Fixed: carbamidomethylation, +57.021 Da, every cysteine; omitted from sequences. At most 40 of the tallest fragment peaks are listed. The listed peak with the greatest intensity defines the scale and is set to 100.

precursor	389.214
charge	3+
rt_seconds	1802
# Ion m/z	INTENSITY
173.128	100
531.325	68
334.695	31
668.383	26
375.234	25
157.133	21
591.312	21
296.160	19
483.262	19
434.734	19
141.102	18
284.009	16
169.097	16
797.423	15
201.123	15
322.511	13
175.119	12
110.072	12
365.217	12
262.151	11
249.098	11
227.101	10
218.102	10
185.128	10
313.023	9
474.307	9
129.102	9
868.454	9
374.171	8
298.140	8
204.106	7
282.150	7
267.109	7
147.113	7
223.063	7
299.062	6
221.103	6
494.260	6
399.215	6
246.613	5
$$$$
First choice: SLPAEHGVLSR - 0.99
Mods: none | Bond coverage: 9 of 10 | Precursor neutral mass: 1164.620 Da | Stretches of unproven order: S1-L2
Fragment assignments: 110.072: imm. H | 141.102: int PA-CO | 169.097: int PA | 173.128: a2 | 175.119: y1 | 201.123: b2 | 249.098: int EH-H2O | 262.151: y2 | 267.109: int EH | 298.140: int PAE | 322.511: y9+++ | 334.695: y6++ | 375.234: y3 | 399.215: y7++ | 434.734: y8++ | 474.307: y4 | 483.262: y9++ | 531.325: y5 | 668.383: y6 | 797.423: y7

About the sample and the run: Sampled organism(s): Homo sapiens. Tandem mass spectra were obtained by HCD.